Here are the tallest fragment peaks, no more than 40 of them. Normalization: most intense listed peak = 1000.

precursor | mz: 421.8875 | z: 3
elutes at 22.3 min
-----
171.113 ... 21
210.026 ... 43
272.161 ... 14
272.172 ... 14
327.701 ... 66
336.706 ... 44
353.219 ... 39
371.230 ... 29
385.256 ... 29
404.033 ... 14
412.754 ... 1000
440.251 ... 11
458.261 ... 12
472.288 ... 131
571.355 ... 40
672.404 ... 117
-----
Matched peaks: no assignments
Top candidate: YGLENHVYLR
Confidence: low
Precursor neutral mass: 1262.641 Da

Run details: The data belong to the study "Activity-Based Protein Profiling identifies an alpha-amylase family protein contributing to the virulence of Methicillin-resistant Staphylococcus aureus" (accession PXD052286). The sample was prepared from Staphylococcus aureus. Conditions of this sample: strain: USA300 JE2; material: cells; medium: tryptic soy agar with 100 mM MgCl2; time: 24 h growth; extract: streptavidin enrichment of probe-labelled proteins. Digestion enzyme: trypsin. Data were collected with CID fragmentation on LTQ Orbitrap.